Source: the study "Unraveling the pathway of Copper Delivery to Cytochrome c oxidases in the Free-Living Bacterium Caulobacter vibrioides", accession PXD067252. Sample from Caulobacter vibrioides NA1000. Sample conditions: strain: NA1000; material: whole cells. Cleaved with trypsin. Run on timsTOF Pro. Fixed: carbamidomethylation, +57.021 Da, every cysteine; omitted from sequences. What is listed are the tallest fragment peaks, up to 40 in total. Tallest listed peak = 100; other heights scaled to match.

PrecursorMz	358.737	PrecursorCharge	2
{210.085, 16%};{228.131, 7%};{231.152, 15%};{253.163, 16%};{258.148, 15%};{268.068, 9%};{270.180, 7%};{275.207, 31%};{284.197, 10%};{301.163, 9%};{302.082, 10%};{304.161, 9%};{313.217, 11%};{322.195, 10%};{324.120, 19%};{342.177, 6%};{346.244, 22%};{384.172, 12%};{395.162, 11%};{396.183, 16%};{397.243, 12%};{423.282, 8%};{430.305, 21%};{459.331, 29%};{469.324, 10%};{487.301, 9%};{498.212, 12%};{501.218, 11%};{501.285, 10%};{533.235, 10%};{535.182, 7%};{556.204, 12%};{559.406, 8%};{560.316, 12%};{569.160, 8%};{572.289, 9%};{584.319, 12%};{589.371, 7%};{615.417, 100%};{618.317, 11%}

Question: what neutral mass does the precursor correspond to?
715.459 Da, where the mass equals 2 times (m/z − 1.00728).

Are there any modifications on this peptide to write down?
No, nothing to report.

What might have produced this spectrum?
TGVIAKK
Confidence: 95%
Alternative assignments: nothing close

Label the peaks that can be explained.
GVI internal = 270.180, y2 = 275.207, VIA internal = 284.197, y3 = 346.244, y4 = 459.331, y6 = 615.417

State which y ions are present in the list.
y2, y3, y4 and y6.